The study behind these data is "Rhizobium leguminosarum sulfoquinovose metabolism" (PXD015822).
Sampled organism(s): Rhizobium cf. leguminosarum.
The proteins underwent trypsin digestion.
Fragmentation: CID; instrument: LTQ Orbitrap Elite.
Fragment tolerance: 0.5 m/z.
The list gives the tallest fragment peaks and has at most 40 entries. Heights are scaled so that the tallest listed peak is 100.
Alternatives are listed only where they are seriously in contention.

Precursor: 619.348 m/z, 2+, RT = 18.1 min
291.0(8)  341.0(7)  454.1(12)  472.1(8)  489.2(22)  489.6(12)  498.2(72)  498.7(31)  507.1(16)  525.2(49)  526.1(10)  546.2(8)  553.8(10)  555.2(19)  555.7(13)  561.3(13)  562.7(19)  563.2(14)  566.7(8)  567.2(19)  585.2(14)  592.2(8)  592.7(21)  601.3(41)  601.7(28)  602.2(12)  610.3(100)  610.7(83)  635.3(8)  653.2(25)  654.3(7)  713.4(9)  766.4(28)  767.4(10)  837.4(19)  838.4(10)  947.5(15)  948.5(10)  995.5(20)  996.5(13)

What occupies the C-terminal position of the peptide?
K (lysine).

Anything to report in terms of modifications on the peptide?
No, nothing to report.

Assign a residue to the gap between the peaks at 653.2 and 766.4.
Gap: 113.2 | Match: leucine or isoleucine (L/I) | Residue mass: 113.1

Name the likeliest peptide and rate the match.
LEGTALKPHSGK
Assignment confidence: 99%
Not ruled out: none

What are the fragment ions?
ion	m/z
y3	291.0
b5-H2O	454.1
b5	472.1
y10²⁺	498.2
y5	525.2
y5 13C	526.1
b11²⁺	546.2
y11²⁺	562.7
b6-H2O	567.2
b6	585.2
precursor-H2O²⁺	610.3
y6-H2O	635.3
y6	653.2
y6 13C	654.3
b7	713.4
y7	766.4
y7 13C	767.4
y8	837.4
y8 13C	838.4
b9	947.5
b9 13C	948.5
y10	995.5
y10 13C	996.5